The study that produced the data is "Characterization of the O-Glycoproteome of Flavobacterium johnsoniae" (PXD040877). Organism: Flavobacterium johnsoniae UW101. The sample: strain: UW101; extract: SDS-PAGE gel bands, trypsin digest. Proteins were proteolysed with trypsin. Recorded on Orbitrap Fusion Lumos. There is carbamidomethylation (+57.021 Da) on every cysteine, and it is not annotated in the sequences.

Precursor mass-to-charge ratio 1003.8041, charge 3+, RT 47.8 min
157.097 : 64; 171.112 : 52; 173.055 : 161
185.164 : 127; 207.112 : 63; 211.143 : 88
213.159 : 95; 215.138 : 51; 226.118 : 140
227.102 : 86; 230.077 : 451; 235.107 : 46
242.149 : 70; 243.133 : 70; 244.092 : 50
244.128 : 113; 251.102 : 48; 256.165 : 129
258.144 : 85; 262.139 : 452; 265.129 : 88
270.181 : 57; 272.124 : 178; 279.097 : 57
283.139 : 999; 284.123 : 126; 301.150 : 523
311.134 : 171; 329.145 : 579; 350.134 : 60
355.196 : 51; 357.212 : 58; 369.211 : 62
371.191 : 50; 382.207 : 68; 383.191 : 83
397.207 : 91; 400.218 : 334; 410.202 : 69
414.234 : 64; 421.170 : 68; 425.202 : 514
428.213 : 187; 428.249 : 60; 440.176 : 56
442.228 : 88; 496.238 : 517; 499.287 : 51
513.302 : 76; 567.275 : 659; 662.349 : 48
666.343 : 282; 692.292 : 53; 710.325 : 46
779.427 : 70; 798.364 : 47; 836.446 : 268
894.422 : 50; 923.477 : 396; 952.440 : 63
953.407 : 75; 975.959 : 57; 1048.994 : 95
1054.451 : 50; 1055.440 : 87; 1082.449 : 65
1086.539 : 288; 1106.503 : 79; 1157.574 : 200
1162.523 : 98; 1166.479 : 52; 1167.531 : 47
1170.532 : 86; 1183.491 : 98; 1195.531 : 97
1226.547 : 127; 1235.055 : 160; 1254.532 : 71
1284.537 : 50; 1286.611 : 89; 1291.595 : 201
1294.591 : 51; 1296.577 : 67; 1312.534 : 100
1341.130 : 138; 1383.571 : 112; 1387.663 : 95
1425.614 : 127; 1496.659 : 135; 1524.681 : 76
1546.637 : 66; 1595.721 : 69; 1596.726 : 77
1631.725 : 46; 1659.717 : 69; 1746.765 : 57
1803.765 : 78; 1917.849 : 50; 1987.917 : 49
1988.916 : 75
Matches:
1) GDGVVLEQDFYRNETEAYSGLVAAYDK: near certain, 99%
Elemental formula: C133H197N33O47; Monoisotopic mass: 3008.4040 Da; Error: -4.5 ppm; Share of listed intensity explained: 65%; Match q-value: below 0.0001; Precursor neutral mass: 3008.390 Da; Order not fixed by the main ion series: G1-D2, F10-E14, D26-K27
Assigned peaks:
int GV	157.097
int GL	171.112
b2	173.055
int VL-CO	185.164
int AY-CO	207.112
int VL	213.159
int LE-CO	215.138
b3	230.077
int AY	235.107
int VAA	242.149
int LE	243.133
int QD	244.092
y2-H2O	244.128
int YS	251.102
int GVV	256.165
int SGL	258.144
y2	262.139
int GLV	270.181
int DGV	272.124
int YD	279.097
a4	301.150
b4-H2O	311.134
b4	329.145
int AYD	350.134
int SGLV	357.212
int LEQ	371.191
a5	400.218
b5-H2O	410.202
int AAYD	421.170
y3	425.202
b5	428.213
y4	496.238
y5	567.275
y6	666.343
y7	779.427
y8	836.446
y9	923.477
y18^2	1048.994
y10	1086.539
y19^2	1106.503
y11	1157.574
y20^2	1170.532
y21-NH3^2	1226.547
y21^2	1235.055
y12	1286.611
y22^2	1291.595
y23^2	1341.130
y13	1387.663